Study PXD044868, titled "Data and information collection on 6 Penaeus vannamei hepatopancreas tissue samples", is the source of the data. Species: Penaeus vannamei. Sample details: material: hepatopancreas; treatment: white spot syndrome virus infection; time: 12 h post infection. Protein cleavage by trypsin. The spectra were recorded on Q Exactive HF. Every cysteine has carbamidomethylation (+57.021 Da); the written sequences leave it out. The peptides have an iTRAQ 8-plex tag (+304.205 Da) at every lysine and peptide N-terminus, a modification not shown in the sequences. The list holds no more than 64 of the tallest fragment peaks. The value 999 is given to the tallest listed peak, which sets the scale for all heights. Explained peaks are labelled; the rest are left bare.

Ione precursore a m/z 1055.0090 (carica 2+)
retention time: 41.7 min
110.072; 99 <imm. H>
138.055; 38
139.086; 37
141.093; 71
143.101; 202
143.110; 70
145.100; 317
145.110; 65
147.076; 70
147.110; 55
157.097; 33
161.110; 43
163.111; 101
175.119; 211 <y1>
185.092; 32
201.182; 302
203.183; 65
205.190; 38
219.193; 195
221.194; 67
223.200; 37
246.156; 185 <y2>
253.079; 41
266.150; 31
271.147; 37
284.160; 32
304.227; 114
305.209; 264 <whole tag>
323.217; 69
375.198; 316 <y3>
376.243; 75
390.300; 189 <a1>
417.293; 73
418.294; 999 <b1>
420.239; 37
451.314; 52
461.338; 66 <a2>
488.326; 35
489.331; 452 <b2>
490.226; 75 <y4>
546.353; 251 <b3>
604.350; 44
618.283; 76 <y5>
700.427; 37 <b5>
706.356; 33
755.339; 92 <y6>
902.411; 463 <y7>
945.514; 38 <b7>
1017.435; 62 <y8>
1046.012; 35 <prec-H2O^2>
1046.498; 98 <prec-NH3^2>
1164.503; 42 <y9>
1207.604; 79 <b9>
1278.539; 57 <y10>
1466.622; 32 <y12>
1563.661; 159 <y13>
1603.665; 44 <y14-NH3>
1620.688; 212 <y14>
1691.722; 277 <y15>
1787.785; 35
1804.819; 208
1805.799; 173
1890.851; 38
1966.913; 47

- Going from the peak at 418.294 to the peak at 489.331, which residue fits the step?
  The spacing comes out at 71.037. That corresponds to alanine (A), residue mass 71.037.

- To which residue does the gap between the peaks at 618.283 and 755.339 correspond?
  The spacing of 137.056 matches histidine (H), whose residue mass is 137.059.

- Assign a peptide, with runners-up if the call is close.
  LAGPGMNFDFHQDEAR [very high, 99%]

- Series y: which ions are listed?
  y1, y2, y3, y4, y5, y6, y7, y8, y9, y10, y12, y13, y14 and y15.

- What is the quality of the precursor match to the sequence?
  Calculation gives m/z 1055.0099, hence an error of -0.8 ppm.

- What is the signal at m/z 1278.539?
  The peak at m/z 1278.539 belongs to y10, i.e. the last 10 residues (NFDFHQDEAR), charge 1+.